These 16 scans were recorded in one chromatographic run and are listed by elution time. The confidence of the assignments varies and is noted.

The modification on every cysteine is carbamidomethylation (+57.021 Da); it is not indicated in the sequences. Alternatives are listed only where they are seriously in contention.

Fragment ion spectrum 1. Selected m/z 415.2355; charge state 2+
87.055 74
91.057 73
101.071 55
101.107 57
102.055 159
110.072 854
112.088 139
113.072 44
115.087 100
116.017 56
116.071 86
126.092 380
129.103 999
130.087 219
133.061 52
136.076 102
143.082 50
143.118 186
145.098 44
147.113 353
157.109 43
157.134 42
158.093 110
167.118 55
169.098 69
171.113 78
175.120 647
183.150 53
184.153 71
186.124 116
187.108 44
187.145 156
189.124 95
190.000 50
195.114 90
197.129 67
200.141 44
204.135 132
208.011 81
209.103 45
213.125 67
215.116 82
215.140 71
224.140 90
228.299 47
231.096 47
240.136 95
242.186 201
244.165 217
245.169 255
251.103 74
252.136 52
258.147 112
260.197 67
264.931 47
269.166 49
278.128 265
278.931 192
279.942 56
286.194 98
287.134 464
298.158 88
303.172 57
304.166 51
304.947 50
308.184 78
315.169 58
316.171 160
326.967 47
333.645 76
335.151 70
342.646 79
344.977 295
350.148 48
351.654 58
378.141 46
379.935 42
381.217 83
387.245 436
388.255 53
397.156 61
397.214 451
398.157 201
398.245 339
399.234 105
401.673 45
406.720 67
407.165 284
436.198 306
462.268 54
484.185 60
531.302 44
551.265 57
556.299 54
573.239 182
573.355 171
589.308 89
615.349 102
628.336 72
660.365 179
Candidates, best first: not identified
Observed mass: 828.456 Da

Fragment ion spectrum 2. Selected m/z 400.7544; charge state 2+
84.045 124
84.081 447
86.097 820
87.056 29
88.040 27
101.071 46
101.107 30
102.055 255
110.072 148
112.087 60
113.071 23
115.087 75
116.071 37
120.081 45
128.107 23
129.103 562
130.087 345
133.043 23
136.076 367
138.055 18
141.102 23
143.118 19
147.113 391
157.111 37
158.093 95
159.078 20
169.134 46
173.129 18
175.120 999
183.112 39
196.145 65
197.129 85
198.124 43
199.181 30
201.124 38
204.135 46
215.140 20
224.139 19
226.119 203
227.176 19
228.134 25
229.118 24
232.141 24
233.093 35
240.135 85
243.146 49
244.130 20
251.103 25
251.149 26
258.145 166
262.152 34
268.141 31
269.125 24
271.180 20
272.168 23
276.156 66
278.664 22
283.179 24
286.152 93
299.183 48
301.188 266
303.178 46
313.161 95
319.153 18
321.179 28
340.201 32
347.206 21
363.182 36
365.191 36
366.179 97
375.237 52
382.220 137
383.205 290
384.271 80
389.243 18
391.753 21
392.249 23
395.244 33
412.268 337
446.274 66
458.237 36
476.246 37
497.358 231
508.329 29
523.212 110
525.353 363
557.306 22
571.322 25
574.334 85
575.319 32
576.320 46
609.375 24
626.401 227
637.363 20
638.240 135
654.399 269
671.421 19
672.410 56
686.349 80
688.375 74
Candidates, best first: {"RAALLEK": "uncertain"}
Observed mass: 799.494 Da
Annotation: {"y1+": 147.11, "y2+": 276.16, "y3+": 389.24, "b3+": 299.18, "b4+": 412.27, "b5+": 525.35, "b6+": 654.40, "y1-H2O+": 129.10, "y1-NH3+": 130.09, "y2-H2O+": 258.15, "b4-NH3+": 395.24, "b4-NH3++": 198.12, "b5-NH3+": 508.33, "b6-NH3+": 637.36, "a4+": 384.27, "a5+": 497.36, "a6+": 626.40, "precursor-H2O++": 391.75, "imm E-H2O": 84.05, "imm K-NH3": 84.08, "imm L/I": 86.10, "imm K": 101.11, "imm E": 102.06, "imm R-NH3": 112.09}

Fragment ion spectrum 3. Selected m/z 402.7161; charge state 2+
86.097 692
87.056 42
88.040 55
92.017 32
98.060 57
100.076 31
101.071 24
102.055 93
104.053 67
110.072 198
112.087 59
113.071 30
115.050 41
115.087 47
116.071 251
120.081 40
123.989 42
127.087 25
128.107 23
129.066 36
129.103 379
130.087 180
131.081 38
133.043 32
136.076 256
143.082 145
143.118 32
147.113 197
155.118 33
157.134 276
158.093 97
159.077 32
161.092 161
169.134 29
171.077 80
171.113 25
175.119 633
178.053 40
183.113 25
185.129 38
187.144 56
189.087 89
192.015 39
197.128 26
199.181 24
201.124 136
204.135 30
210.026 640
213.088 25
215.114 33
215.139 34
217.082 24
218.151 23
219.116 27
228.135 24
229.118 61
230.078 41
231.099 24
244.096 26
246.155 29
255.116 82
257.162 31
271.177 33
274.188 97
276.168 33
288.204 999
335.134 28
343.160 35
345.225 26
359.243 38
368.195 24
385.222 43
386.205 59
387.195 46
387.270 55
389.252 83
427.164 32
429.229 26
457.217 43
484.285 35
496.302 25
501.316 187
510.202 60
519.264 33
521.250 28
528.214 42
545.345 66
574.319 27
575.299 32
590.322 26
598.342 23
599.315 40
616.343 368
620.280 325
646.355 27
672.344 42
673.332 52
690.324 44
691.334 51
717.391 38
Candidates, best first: {"STDNLVR": "secure"}
Formula: C32H57N11O13 | Explained intensity: 30% | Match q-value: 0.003 | Observed mass: 803.418 Da
Annotation: {"y1+": 175.12, "y2+": 274.19, "y3+": 387.27, "y4+": 501.32, "y5+": 616.34, "y6+": 717.39, "b2+": 189.09, "y1-NH3+": 158.09, "y2-NH3+": 257.16, "y4-NH3+": 484.29, "y5-NH3+": 599.32, "b2-H2O+": 171.08, "a2+": 161.09, "internal-DNL": 343.16, "imm L/I": 86.10, "imm N": 87.06, "imm D": 88.04, "imm R-NH3": 112.09}

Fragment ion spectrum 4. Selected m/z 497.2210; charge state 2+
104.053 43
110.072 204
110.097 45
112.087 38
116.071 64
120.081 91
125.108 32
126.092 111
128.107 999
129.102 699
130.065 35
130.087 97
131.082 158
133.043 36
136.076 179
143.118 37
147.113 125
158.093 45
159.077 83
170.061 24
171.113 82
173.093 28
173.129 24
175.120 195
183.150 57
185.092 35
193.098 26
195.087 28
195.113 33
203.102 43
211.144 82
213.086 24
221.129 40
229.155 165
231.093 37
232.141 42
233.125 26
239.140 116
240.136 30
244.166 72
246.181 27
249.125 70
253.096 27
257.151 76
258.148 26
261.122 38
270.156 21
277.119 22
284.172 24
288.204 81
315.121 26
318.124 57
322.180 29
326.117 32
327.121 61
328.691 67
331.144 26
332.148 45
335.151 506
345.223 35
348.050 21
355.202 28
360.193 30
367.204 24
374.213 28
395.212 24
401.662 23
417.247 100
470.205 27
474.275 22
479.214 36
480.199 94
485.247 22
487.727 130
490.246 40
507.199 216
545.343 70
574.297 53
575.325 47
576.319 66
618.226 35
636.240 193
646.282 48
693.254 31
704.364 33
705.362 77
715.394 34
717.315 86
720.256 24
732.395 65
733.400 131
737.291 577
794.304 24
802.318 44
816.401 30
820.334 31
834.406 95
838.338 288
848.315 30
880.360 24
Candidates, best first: not identified
Observed mass: 992.427 Da

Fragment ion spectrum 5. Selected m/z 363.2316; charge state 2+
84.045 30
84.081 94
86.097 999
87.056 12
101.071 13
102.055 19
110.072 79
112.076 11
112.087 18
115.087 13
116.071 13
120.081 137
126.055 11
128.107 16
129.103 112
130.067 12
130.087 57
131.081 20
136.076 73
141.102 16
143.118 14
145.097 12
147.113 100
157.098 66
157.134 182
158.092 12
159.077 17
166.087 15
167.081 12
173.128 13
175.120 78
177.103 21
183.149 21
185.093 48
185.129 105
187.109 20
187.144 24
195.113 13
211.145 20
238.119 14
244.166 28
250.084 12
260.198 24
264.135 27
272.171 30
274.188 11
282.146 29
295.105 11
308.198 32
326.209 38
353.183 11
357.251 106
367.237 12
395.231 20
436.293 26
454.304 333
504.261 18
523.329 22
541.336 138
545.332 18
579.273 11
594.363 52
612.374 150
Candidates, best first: {"IASPPLK": "probable"}
Formula: C34H60N8O9 | Explained intensity: 77% | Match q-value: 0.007 | Observed mass: 724.449 Da
Annotation: {"y1+": 147.11, "y2+": 260.20, "y3+": 357.25, "y4+": 454.30, "y5+": 541.34, "y6+": 612.37, "b2+": 185.13, "y1-H2O+": 129.10, "y1-NH3+": 130.09, "y4-H2O+": 436.29, "y5-H2O+": 523.33, "y6-H2O+": 594.36, "a2+": 157.13, "a3+": 244.17, "internal-AS-CO": 131.08, "internal-SP-CO": 157.10, "internal-AS": 159.08, "internal-SP-H2O": 167.08, "internal-PL-CO": 183.15, "internal-SP": 185.09, "internal-PP": 195.11, "internal-PL": 211.15, "internal-SPP-H2O": 264.14, "internal-SPP": 282.15, "internal-PPL": 308.20, "internal-ASPP": 353.18, "internal-SPPL": 395.23, "imm K-NH3": 84.08, "imm L/I": 86.10}

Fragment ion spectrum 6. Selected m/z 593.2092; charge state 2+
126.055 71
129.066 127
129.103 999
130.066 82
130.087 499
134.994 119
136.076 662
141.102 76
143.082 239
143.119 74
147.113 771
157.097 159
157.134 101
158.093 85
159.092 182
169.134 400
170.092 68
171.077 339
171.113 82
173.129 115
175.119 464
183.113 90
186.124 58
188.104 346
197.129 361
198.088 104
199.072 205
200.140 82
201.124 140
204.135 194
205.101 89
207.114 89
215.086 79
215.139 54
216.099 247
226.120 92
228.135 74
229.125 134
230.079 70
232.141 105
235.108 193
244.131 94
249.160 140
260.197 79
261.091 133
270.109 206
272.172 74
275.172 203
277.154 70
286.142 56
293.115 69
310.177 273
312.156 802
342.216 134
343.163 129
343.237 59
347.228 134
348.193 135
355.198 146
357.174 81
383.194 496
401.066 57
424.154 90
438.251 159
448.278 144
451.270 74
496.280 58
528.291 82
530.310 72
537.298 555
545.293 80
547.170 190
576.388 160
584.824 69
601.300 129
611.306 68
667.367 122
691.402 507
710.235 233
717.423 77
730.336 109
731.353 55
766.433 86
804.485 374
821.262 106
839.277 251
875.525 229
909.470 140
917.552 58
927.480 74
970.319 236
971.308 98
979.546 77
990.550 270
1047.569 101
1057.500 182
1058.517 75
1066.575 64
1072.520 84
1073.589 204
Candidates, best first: none found
Observed mass: 1184.404 Da

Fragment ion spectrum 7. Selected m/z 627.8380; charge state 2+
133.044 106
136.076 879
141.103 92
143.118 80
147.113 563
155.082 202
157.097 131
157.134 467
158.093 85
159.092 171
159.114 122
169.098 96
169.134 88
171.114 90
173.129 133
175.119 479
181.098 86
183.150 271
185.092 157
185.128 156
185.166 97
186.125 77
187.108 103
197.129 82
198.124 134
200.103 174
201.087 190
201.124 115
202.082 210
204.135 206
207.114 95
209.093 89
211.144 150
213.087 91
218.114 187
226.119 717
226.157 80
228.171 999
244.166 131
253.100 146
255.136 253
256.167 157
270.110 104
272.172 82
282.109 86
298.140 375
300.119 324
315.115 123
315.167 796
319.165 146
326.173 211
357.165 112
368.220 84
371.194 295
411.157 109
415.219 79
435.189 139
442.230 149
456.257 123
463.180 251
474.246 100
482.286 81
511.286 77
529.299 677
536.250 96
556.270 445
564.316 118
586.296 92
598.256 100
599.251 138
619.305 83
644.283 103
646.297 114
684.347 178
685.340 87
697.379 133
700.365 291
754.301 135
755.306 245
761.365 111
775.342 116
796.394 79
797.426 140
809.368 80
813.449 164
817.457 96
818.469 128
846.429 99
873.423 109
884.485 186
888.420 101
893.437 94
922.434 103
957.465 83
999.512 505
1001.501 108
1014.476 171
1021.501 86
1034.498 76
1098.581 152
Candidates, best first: unassigned
Observed mass: 1253.661 Da

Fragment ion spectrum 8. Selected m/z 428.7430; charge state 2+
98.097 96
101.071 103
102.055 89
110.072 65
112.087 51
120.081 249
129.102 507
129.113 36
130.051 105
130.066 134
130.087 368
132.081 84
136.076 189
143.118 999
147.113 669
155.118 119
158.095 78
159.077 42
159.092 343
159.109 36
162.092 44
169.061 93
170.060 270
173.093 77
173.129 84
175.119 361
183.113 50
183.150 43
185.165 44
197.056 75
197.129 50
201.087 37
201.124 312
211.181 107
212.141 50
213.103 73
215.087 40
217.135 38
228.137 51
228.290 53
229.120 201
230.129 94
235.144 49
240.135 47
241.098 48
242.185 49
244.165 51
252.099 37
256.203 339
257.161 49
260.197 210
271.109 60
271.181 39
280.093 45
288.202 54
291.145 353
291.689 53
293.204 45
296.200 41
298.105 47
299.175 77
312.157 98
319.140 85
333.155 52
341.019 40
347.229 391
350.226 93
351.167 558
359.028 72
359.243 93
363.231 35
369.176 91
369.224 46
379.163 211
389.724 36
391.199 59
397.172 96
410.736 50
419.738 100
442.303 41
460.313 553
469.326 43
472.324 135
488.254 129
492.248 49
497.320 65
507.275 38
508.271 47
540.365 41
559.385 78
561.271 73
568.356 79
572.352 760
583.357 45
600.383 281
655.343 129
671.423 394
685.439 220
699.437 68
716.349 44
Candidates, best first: not identified
Observed mass: 855.471 Da

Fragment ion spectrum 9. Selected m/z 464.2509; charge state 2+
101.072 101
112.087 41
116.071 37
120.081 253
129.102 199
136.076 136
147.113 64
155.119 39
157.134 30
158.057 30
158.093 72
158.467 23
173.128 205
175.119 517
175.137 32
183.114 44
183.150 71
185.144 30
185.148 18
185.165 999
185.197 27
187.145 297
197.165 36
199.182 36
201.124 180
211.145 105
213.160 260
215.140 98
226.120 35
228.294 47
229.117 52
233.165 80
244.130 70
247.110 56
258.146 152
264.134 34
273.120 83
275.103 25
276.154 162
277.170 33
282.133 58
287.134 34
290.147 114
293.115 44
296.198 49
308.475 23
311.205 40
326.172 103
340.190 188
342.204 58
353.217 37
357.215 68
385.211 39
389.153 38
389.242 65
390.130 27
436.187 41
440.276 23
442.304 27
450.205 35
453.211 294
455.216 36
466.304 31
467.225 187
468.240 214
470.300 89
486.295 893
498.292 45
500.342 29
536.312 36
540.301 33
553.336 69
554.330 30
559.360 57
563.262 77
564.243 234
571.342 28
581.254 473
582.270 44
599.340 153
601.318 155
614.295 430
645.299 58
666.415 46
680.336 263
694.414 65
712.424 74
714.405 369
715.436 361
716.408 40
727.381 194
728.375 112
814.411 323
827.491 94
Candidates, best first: {"LSIFYER": "probable"}
Formula: C44H66N10O12 | Explained intensity: 23% | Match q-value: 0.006 | Observed mass: 926.487 Da
Annotation: {"y1+": 175.12, "y3+": 467.23, "y4+": 614.30, "y5+": 727.38, "y6+": 814.41, "b2+": 201.12, "y1-NH3+": 158.09, "y2-NH3+": 287.13, "y3-NH3+": 450.21, "b2-H2O+": 183.11, "b3-H2O+": 296.20, "a2+": 173.13, "imm R-NH3": 112.09, "imm F": 120.08, "imm Y": 136.08}
Likely interfering peptide: VIIDPLEK (2+), giving y1+ 147.11, b2+ 213.16, y2+ 276.15, y3+ 389.24, y4+ 486.30, y5+ 601.32, y6+ 714.41, y7+ 827.49

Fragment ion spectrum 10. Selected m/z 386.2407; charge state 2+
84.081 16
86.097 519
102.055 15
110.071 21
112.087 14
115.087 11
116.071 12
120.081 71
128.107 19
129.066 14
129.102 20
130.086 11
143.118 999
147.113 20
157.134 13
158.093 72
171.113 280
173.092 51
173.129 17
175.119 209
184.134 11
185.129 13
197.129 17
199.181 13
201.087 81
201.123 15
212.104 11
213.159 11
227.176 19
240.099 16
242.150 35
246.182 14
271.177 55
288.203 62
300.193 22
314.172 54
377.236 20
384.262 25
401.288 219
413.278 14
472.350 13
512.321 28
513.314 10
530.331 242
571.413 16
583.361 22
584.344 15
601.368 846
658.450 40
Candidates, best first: {"GLAELLR": "favoured"}
Observed mass: 770.467 Da
Annotation: {"y1+": 175.12, "y2+": 288.20, "y3+": 401.29, "y4+": 530.33, "y5+": 601.37, "b2+": 171.11, "b3+": 242.15, "y1-NH3+": 158.09, "y2-NH3+": 271.18, "y3-NH3+": 384.26, "y4-H2O+": 512.32, "y5-H2O+": 583.36, "y5-NH3+": 584.34, "a2+": 143.12, "precursor-H2O++": 377.24, "internal-LA-CO": 157.13, "internal-AE-CO": 173.09, "internal-LA": 185.13, "internal-LL-CO": 199.18, "internal-AE": 201.09, "internal-LL": 227.18, "internal-LAE": 314.17, "imm L/I": 86.10, "imm E": 102.06, "imm R-NH3": 112.09}

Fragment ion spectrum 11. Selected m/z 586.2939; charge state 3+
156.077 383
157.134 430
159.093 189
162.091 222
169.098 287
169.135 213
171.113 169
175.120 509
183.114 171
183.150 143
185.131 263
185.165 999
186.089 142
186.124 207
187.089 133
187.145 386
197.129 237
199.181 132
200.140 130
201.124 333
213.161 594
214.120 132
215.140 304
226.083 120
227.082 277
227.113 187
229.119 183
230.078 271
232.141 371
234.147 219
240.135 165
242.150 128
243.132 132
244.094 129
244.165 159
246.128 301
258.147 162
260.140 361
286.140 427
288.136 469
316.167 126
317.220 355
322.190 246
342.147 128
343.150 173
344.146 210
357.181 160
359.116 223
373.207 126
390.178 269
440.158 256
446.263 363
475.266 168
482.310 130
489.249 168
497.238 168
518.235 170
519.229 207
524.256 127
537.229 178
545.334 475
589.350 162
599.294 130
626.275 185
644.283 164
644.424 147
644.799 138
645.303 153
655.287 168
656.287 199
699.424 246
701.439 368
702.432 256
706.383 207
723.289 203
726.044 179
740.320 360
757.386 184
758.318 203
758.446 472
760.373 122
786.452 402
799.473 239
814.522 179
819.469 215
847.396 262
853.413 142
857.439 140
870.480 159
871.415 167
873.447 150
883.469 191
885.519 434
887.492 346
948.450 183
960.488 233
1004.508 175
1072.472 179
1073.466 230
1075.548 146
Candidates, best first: none found
Observed mass: 1755.860 Da

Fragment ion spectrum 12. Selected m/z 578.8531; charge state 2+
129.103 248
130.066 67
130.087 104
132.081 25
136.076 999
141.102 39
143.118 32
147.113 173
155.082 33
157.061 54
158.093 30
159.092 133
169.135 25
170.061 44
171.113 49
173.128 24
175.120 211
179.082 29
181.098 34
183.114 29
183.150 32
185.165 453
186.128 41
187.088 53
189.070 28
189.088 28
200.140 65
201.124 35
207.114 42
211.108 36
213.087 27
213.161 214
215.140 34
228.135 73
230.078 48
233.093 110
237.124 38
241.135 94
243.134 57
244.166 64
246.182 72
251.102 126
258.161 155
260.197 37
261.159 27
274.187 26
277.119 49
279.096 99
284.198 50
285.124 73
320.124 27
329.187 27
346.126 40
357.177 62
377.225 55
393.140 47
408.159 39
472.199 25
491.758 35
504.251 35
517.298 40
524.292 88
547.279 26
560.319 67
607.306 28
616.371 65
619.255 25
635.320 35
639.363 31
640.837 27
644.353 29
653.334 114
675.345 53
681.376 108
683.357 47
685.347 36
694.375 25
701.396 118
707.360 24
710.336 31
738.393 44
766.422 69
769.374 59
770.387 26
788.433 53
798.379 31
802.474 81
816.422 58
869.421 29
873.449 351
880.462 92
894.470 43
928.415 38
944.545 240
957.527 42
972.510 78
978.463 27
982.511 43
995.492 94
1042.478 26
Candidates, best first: {"LVAASVVQELK": "probable"}
Formula: C52H93N13O16 | Explained intensity: 23% | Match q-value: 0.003 | Observed mass: 1155.692 Da
Annotation: {"y1+": 147.11, "y2+": 260.20, "y4+": 517.30, "y5+": 616.37, "y7+": 802.47, "y9+": 944.55, "b2+": 213.16, "b3+": 284.20, "y1-H2O+": 129.10, "y1-NH3+": 130.09, "a2+": 185.17, "internal-VQE": 357.18}
Likely interfering peptide: YDNIEFMVK (2+), giving y2+ 246.18, b2+ 279.10, y3+ 377.23, b3+ 393.14, y4+ 524.29, y5+ 653.33, y6+ 766.42, y7+ 880.46, y8+ 995.49

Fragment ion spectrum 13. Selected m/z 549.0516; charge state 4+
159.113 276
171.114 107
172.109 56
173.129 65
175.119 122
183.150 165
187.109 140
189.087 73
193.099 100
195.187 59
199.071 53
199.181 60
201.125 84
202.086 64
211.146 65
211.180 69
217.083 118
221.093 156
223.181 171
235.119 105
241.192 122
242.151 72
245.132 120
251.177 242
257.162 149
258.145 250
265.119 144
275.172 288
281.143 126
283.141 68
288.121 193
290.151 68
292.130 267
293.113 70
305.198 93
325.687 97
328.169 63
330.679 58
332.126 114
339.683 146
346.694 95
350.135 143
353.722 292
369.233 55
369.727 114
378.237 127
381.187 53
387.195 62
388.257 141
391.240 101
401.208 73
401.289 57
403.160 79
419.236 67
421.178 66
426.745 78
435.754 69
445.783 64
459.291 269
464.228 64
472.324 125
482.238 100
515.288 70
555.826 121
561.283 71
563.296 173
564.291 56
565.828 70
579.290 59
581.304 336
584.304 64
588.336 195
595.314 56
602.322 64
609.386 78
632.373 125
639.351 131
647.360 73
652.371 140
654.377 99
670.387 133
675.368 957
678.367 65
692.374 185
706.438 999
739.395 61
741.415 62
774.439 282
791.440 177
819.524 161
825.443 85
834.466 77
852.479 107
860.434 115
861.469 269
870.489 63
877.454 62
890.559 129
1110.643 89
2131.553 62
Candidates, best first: no peptide assigned
Observed mass: 2192.177 Da

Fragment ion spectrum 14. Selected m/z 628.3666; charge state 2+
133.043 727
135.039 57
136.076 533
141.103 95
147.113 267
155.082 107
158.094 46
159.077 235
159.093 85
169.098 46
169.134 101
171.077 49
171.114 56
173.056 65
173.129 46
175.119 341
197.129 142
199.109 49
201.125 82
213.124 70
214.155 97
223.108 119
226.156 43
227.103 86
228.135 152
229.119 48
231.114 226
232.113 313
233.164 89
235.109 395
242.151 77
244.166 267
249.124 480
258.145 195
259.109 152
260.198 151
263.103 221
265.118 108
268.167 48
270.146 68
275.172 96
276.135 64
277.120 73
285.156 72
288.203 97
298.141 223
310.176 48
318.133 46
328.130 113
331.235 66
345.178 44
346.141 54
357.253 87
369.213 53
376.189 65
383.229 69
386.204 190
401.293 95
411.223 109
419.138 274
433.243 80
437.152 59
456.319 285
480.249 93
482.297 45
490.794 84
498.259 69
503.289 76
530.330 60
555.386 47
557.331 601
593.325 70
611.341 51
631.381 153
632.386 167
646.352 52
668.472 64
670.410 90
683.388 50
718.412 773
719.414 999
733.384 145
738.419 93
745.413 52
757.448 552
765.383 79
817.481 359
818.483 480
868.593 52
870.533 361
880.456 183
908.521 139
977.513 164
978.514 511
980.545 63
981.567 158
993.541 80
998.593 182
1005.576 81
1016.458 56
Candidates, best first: {"TGVQISLPEAIK": "secure"}
Formula: C56H98N14O18 | Explained intensity: 22% | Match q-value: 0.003 | Observed mass: 1254.719 Da
Annotation: {"y1+": 147.11, "y2+": 260.20, "y3+": 331.24, "y5+": 557.33, "y6+": 670.41, "y7+": 757.45, "y8+": 870.53, "y9+": 998.59, "b2+": 159.08, "b3+": 258.15, "b4+": 386.20, "y9-NH3+": 981.57, "y9-H2O++": 490.79, "internal-GVQ": 285.16, "internal-PEA": 298.14, "internal-LPEA": 411.22}
Likely interfering peptide: EFCVSTELLR (2+), giving y1+ 175.12, b2+ 277.12, y2+ 288.20, b3+ 437.15, y4+ 530.33, y5+ 631.38, y6+ 718.41, y7+ 817.48, y8+ 977.51

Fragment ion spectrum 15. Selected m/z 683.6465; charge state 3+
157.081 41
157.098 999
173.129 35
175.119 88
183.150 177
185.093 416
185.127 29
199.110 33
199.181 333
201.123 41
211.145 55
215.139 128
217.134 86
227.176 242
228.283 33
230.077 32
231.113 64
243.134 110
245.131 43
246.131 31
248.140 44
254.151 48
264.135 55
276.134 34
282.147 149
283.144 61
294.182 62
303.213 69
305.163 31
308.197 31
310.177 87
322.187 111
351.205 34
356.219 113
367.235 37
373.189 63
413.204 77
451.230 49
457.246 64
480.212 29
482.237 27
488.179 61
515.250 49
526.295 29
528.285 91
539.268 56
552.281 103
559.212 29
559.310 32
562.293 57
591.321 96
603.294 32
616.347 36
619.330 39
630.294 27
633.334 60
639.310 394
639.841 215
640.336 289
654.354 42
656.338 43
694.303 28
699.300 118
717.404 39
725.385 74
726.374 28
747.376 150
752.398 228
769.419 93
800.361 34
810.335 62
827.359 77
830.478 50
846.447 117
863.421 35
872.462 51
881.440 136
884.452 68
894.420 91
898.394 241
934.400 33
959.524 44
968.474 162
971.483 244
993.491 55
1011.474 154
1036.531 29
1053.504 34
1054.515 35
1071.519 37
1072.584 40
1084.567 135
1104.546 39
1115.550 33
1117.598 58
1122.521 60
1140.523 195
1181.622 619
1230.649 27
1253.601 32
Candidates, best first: unknown
Observed mass: 2047.918 Da
Part of the spectrum fits: SPPISDLQAFYK (2+), giving b2+ 185.09, b3+ 282.15, y2+ 310.18, y3+ 457.25, y4+ 528.29, y5+ 656.34, y6+ 769.42, y7+ 884.45, y8+ 971.48, y9+ 1084.57, y10+ 1181.62

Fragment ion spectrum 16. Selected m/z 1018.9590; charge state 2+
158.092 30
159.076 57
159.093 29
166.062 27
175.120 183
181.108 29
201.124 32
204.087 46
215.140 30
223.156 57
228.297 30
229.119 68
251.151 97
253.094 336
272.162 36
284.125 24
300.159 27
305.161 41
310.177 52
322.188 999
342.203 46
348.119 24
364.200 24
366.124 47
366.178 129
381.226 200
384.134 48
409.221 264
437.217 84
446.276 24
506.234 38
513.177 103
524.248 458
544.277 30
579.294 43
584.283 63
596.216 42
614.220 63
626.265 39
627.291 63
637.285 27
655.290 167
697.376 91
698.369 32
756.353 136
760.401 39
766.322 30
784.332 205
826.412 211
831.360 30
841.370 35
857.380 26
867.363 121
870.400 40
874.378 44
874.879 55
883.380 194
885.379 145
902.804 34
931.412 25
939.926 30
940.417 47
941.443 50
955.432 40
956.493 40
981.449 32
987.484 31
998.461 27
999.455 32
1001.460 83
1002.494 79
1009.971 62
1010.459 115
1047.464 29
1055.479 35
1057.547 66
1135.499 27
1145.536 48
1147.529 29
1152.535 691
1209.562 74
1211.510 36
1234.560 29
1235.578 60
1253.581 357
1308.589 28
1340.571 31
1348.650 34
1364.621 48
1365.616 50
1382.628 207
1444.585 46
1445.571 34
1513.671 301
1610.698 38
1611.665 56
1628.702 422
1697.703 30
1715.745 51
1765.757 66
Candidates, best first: {"LDLASDNYFQNPDAYYK": "favoured"}
Observed mass: 2035.903 Da
Annotation: {"y2+": 310.18, "y4+": 544.28, "y6+": 756.35, "y7+": 870.40, "y8+": 998.46, "y9+": 1145.54, "y10+": 1308.59, "b2+": 229.12, "b3+": 342.20, "a2+": 201.12, "precursor-H2O++": 1009.97, "precursor-NH3++": 1010.46}

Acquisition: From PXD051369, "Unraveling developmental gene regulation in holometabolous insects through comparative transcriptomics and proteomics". This sample is of Bombyx mori origin. The sample: material: whole animal; time: pupa, day 3 post-pupation; stage: pupa. The sample was digested using trypsin. Tandem mass spectra were obtained on Orbitrap Exploris 480 by means of HCD fragmentation.